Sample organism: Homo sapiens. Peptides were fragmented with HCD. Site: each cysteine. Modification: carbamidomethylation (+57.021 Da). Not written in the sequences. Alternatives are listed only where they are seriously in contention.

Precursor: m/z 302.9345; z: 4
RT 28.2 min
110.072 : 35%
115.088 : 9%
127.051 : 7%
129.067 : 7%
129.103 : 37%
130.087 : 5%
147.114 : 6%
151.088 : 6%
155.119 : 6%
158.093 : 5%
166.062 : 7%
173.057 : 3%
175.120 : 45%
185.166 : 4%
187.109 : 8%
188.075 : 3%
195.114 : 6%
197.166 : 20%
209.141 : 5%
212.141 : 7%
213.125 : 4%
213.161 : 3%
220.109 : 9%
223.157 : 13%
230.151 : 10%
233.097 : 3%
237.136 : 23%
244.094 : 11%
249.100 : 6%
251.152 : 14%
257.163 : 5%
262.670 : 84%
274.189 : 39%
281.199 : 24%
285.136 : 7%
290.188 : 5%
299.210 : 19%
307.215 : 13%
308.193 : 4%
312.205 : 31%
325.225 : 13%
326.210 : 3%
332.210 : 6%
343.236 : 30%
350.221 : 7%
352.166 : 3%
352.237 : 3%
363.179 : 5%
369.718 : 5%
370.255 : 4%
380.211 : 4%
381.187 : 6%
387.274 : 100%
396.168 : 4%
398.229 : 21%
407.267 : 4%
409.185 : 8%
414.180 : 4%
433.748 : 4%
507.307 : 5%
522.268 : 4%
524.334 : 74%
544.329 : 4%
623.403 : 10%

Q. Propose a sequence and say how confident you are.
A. KTLAGDVHIVR
Probability: 0.99
Other candidates: none in contention

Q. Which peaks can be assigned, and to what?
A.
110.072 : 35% H immonium
115.088 : 9% none
127.051 : 7% none
129.067 : 7% internal-AG
129.103 : 37% none
130.087 : 5% none
147.114 : 6% none
151.088 : 6% none
155.119 : 6% none
158.093 : 5% y1-NH3
166.062 : 7% none
173.057 : 3% internal-GD
175.120 : 45% y1
185.166 : 4% internal-IV-CO
187.109 : 8% none
188.075 : 3% none
195.114 : 6% none
197.166 : 20% none
209.141 : 5% internal-VH-CO
212.141 : 7% b2-H2O
213.125 : 4% b2-NH3
213.161 : 3% internal-IV
220.109 : 9% none
223.157 : 13% internal-HI-CO
230.151 : 10% b2
233.097 : 3% none
237.136 : 23% internal-VH
244.094 : 11% internal-AGD
249.100 : 6% none
251.152 : 14% internal-HI
257.163 : 5% y2-NH3
262.670 : 84% y4++
274.189 : 39% y2
281.199 : 24% none
285.136 : 7% none
290.188 : 5% none
299.210 : 19% none
307.215 : 13% none
308.193 : 4% none
312.205 : 31% y5++
325.225 : 13% b3-H2O
326.210 : 3% b3-NH3
332.210 : 6% none
343.236 : 30% b3
350.221 : 7% internal-VHI
352.166 : 3% internal-DVH
352.237 : 3% none
363.179 : 5% none
369.718 : 5% y6++
370.255 : 4% none
380.211 : 4% none
381.187 : 6% none
387.274 : 100% y3
396.168 : 4% none
398.229 : 21% y7++
407.267 : 4% none
409.185 : 8% internal-GDVH
414.180 : 4% none
433.748 : 4% y8++
507.307 : 5% y4-NH3
522.268 : 4% none
524.334 : 74% y4
544.329 : 4% none
623.403 : 10% y5

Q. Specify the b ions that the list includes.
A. b2 and b3.